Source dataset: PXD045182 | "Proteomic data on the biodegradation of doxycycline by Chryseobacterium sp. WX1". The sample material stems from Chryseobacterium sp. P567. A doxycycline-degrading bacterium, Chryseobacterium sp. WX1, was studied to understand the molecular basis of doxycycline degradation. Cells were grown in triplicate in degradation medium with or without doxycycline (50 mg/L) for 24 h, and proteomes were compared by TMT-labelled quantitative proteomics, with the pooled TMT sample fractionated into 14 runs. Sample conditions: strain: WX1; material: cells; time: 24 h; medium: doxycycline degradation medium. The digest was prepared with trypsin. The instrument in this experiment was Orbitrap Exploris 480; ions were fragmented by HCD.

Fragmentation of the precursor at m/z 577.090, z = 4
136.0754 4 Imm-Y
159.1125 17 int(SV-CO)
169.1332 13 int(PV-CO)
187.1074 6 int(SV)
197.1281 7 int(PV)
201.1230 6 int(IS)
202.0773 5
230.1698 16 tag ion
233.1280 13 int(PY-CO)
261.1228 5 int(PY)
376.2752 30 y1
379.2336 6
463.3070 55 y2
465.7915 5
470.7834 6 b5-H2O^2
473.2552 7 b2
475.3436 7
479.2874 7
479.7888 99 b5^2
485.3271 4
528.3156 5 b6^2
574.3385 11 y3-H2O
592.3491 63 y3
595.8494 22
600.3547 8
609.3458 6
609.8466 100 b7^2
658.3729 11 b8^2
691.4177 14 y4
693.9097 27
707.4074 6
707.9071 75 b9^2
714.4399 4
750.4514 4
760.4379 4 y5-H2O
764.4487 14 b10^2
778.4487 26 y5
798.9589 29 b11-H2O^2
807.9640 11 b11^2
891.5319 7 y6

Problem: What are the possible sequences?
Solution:
1) [TMT6plex]-QDGAK[TMT6plex]PYPVISVESK[TMT6plex] 99%

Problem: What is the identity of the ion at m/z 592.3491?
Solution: m/z 592.3491 is y3: the last 3 residues (ESK), charge 1+.

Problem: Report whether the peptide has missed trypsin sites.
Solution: No missed cleavages.